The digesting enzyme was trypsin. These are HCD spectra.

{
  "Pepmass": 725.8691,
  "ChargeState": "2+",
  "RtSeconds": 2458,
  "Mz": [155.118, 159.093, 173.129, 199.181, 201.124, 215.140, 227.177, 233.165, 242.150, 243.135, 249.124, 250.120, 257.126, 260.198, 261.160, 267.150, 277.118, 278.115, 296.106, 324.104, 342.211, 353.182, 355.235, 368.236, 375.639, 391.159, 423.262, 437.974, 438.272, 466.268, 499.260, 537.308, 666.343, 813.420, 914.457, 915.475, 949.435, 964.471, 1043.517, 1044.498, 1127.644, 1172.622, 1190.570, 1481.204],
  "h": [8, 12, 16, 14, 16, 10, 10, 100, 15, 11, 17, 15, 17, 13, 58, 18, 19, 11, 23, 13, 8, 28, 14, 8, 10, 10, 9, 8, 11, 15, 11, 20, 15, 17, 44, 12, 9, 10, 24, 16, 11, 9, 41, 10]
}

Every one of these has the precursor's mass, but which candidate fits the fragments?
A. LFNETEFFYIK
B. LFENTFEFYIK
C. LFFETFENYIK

Selected: C, LFFETFENYIK. Compare the matched b and y ions: 4 for A, 4 for B and 9 for C.

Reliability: 0.99
Explained peaks:
  260.198 y2
  423.262 y3
  537.308 y4
  666.343 y5
  813.420 y6
  914.457 y7
  1043.517 y8
  1190.570 y9
  261.160 b2
  233.165 a2
  249.124 internal TF
  250.120 internal NY-CO
  277.118 internal FE
  278.115 internal NY